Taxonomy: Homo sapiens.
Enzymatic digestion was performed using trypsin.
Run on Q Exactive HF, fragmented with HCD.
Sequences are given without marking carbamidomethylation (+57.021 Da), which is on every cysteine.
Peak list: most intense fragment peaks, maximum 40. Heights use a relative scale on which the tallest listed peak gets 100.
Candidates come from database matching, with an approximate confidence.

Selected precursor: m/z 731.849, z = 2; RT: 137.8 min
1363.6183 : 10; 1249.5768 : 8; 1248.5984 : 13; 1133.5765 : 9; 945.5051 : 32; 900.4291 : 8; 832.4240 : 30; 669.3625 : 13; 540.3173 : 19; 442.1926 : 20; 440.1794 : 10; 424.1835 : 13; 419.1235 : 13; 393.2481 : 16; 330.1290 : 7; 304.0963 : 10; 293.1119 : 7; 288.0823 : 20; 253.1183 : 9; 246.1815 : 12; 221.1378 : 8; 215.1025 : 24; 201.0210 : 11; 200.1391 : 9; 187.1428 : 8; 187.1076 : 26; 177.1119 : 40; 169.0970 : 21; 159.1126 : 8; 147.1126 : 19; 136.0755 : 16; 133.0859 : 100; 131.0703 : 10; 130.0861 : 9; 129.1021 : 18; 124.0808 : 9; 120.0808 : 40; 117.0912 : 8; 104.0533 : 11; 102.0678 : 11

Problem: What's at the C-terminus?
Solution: K, lysine.

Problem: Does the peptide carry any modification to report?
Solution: No modification to report.

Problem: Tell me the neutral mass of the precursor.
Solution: M = (m/z − 1.00728) × 2 = 1461.683 Da.

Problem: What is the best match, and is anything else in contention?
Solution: {"VDDGMLYEFFVK": "99%"}

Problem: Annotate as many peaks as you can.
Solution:
- 104.0533: M immonium
- 120.0808: F immonium
- 129.1021: y1-H2O
- 130.0861: y1-NH3
- 136.0755: Y immonium
- 147.1126: y1
- 187.1076: a2
- 215.1025: b2
- 246.1815: y2
- 288.0823: int(DDG)
- 293.1119: int(YE)
- 304.0963: int(DGM)
- 330.1290: b3
- 393.2481: y3
- 419.1235: int(DDGM)
- 424.1835: int(EFF)
- 440.1794: int(YEF)
- 540.3173: y4
- 669.3625: y5
- 832.4240: y6
- 945.5051: y7
- 1133.5765: y9
- 1248.5984: y10
- 1363.6183: y11

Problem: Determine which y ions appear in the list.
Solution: y1, y2, y3, y4, y5, y6, y7, y9, y10 and y11.

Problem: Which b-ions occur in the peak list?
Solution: b2 and b3.

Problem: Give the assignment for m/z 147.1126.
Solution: The signal at m/z 147.1126 corresponds to y1, namely the last residue (K), charge 1+.

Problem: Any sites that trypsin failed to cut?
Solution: Zero.